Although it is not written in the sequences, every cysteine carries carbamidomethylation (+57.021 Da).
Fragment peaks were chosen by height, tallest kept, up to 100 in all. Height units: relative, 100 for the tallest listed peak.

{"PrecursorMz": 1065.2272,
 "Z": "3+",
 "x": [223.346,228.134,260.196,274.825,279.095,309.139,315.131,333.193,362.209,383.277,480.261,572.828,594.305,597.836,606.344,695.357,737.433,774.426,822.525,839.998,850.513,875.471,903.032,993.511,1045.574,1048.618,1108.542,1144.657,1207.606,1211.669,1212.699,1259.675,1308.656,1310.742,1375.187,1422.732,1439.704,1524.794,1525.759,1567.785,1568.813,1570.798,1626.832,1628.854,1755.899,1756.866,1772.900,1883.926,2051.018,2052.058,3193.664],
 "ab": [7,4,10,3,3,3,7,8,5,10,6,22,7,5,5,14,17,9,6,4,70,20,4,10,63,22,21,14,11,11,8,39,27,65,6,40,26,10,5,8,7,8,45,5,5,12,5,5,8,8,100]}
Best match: ILRPQEIPTYVQEGFYDVGITGRDWIK (prob. 99%)
Calculated mass: 3192.6608 Da
Share of listed intensity explained: 71%
Cleavages seen: 15 of 26
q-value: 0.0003
Source protein: ATP phosphoribosyltransferase (hisG, A0A060HMB2)
Protein positions: 52-78
Order taken from the database: I1-R3, P4-E6, P8-T9, G14-F15, G19-I20, G22-W25, I26-K27
Ion assignments:
mz,ion
228.134,int(VQ)
260.196,y2
315.131,int(QEG)
383.277,b3
572.828,y10^2+
597.836,b10-17^2+
606.344,b10^2+
737.433,b6
774.426,y6
822.525,a7
850.513,b7
875.471,y7
1045.574,y9
1048.618,b9
1144.657,y10
1211.669,b10
1259.675,y11
1310.742,b11
1422.732,y12
1626.832,y14
1755.899,y15
1883.926,y16
3193.664,prec

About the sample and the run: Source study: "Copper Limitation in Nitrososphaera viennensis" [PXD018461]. The biological material was derived from Nitrososphaera viennensis EN76. The sample: strain: EN76; material: cells; treatment: copper limitation (TETA chelator); time: 13 days; extract: TRIzol protein extract. For digestion, trypsin was used. Instrument of acquisition: Q Exactive Plus. These are deconvoluted peaks, so an ion of higher charge, the precursor included, can appear at its 1+ m/z.